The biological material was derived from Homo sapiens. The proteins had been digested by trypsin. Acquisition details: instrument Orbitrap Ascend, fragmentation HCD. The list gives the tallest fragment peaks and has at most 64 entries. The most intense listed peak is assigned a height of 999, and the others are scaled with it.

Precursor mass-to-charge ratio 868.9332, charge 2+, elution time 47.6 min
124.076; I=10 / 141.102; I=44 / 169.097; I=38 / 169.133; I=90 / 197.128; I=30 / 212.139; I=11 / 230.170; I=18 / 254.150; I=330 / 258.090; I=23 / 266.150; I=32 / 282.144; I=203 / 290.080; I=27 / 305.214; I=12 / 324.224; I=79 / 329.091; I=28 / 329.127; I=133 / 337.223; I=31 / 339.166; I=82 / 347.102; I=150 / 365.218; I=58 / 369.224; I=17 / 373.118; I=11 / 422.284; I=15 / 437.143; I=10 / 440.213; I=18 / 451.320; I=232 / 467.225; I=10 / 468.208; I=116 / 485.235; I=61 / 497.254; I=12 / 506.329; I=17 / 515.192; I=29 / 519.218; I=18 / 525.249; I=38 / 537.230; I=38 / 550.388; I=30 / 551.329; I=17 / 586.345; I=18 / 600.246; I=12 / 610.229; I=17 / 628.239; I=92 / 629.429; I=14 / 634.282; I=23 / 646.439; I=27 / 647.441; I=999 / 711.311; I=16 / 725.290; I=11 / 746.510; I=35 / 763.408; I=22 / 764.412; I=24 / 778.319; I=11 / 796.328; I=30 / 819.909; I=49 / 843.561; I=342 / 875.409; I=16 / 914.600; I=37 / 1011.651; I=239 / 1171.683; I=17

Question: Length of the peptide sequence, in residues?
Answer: 13 residues long.

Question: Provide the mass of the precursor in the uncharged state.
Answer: Result 1735.852 Da; calc: (m/z − 1.00728) × 2.

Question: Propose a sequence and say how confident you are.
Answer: (ac)-AS(ph)VGEC(cam)PAPVPVK(tmtpro)
Posterior probability: 0.99
Could also be: none

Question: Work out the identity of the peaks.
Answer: 141.102: PA-CO internal, 169.097: PA internal, 169.133: PV-CO internal, 197.128: PV internal, 258.090: C(cam)P internal, 266.150: PAP internal, 282.144: b3-H3PO4, 290.080: EC(cam) internal, 305.214: whole tag, 329.091: GEC(cam)-H2O internal, 329.127: C(cam)PA internal, 339.166: b4-H3PO4, 347.102: GEC(cam) internal, 365.218: PAPV internal, 437.143: b4, 451.320: y1, 468.208: b5-H3PO4, 506.329: y7²⁺, 550.388: y2, 586.345: y8²⁺, 628.239: b6-H3PO4, 629.429: y3-H2O, 647.441: y3, 725.290: b7-H3PO4, 746.510: y4, 796.328: b8-H3PO4, 843.561: y5, 914.600: y6, 1011.651: y7, 1171.683: y8